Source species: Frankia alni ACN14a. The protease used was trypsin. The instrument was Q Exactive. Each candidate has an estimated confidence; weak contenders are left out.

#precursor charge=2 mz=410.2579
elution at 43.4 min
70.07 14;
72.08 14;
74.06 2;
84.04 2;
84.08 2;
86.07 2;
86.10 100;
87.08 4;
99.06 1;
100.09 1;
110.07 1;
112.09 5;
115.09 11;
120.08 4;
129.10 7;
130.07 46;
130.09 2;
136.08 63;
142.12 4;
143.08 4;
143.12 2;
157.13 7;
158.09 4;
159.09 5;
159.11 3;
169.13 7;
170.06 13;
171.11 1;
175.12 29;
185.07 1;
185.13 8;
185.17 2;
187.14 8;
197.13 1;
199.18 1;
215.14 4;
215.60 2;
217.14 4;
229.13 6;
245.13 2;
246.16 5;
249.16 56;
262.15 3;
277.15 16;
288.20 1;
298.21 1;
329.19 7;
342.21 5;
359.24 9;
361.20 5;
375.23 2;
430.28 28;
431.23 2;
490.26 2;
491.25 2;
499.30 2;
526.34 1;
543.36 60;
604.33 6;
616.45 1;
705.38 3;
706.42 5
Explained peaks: 175.12: y1 | 246.16: y2 | 359.24: y3 | 430.28: y4 | 543.36: y5 | 706.42: y6 | 277.15: b2 | 158.09: y1-17 | 229.13: y2-17 | 342.21: y3-17 | 249.16: a2 | 157.13: internal-LA-28 | 185.13: internal-LA | 298.21: internal-LAL | 86.10: immonium L/I | 112.09: immonium R-17 | 136.08: immonium Y
Best candidate: LYLALAR
Reliability: confident, 99%
Mods: none
Formula: C39H66N10O9
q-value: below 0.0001
Organism: Frankia alni